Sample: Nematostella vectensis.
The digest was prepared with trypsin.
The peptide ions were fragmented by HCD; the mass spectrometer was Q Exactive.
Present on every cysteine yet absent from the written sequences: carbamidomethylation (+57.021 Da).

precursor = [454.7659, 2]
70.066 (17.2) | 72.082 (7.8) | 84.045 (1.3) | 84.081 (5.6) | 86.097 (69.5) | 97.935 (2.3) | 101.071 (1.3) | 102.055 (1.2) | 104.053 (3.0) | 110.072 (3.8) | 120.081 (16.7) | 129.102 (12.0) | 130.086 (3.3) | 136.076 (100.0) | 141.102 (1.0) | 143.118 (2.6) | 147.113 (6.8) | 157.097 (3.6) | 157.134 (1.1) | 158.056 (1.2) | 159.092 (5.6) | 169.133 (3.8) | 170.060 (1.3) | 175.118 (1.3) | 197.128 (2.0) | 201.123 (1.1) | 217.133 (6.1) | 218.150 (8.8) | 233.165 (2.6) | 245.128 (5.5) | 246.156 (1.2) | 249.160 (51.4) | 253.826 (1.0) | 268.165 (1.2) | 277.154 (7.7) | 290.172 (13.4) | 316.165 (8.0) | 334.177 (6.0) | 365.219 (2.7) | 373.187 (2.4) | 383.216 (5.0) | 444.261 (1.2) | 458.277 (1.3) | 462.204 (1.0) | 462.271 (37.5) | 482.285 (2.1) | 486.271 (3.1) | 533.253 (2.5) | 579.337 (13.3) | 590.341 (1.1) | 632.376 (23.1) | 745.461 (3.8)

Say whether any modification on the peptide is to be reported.
No, there is none to report.

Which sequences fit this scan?
1. YLGIPFAK: 0.99

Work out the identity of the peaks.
{"imm. P": 70.066, "imm. K-17": 84.081, "imm. L/I": 86.097, "imm. F": 120.081, "y1-18": 129.102, "y1-17": 130.086, "imm. Y": 136.076, "y1": 147.113, "y2-17": 201.123, "int(PF-28)": 217.133, "y2": 218.150, "int(PF)": 245.128, "a2": 249.160, "int(GIP)": 268.165, "b2": 277.154, "b3-18": 316.165, "b3": 334.177, "y3": 365.219, "y4-18": 444.261, "y4": 462.271, "y6": 632.376, "y7": 745.461}

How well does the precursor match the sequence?
Referenced to the computed m/z of 454.7656, the error is +0.6 ppm.

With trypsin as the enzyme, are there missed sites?
None.